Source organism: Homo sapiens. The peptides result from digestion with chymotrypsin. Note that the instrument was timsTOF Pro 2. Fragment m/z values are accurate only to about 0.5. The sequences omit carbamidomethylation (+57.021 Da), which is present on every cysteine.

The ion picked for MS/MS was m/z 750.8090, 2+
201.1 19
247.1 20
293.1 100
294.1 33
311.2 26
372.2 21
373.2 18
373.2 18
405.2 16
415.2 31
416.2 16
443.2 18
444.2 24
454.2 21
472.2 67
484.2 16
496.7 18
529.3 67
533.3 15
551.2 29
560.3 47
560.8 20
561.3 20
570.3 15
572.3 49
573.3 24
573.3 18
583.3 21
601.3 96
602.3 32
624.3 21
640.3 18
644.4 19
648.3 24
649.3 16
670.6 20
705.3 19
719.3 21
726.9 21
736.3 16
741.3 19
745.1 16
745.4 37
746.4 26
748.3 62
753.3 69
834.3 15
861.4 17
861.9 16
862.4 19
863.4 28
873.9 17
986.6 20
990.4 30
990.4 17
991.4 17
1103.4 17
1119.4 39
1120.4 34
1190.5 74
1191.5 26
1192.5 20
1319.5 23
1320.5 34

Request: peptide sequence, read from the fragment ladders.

The neutral mass is 1499.603 Da for the 2+ precursor at m/z 750.8090.

b ions: N-terminus first, starting mass one proton (1.007):
b 472.2: +471.2 = an open gap
b 601.3: +129.1 = E
b 748.3: +147.0 = F
b 862.4: +114.1 = N
b 990.4: +128.0 = K/Q
b 1119.4: +129.0 = E
b 1190.5: +71.1 = A
b 1319.5: +129.0 = E
Gap from the last b ion to MH+ - H2O: 163.1 = Y

These steps get as far as {471.2}EFN(K/Q)EAEY, leaving the gaps open.

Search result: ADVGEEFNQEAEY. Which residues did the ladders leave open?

471.2: ADVGE, 471.197 by calculation
Whole peptide: calculated 1499.605 Da, measured 1499.603.

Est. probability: 0.99
Explained peaks: y2-H2O 293.1, y2 311.2, a5 444.2, b5-H2O 454.2, b5 472.2, b6-H2O 583.3, b6 601.3, b6 isotope 602.3, y6-NH3 736.3, b7 748.3, y6 753.3, a8 834.3, b8 862.4, b9 990.4, b10 1119.4, b10 isotope 1120.4, b11 1190.5, b11 isotope 1191.5, b12 1319.5